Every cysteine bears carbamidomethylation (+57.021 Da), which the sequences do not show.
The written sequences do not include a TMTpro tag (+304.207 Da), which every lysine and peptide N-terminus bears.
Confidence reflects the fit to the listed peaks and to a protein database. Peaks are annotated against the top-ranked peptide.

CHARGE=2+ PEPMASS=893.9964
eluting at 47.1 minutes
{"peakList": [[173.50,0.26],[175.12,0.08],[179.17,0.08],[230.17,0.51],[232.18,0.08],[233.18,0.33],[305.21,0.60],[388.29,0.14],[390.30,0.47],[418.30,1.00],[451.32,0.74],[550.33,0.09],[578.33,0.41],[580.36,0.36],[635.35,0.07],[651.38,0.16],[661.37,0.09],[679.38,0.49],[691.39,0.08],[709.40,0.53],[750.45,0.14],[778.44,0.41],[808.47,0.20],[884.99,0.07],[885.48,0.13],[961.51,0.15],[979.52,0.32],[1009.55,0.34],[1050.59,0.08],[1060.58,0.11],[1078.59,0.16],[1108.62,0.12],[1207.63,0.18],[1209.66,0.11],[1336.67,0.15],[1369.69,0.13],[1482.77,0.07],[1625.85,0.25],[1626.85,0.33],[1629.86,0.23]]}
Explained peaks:
  305.21 tag ion
  390.30 a1
  418.30 b1
  451.32 y1
  550.33 a2
  578.33 b2
  580.36 y2
  651.38 a3
  661.37 b3-18
  679.38 b3
  691.39 y3-18
  709.40 y3
  750.45 a4
  778.44 b4
  808.47 y4
  884.99 precursor-18(2+)
  885.48 precursor-17(2+)
  961.51 b6-18
  979.52 b6
  1009.55 y6
  1050.59 a7
  1060.58 b7-18
  1078.59 b7
  1108.62 y7
  1207.63 b8
  1209.66 y8
  1336.67 b9
  1369.69 y9
Top candidate: LCTVNSVEEK, 99%
Error: -0.5 ppm
Intensity explained: 76%
Backbone bonds with an ion: 8 of 9
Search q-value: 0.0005
Stretches of unproven order: N5-S6

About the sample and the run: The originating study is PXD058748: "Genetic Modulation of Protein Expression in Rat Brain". The specimen is from Rattus norvegicus. Recorded for this sample: material: whole brain. Peptides were produced with trypsin as the protease. The instrument in this experiment was Orbitrap Fusion; ions were fragmented by HCD.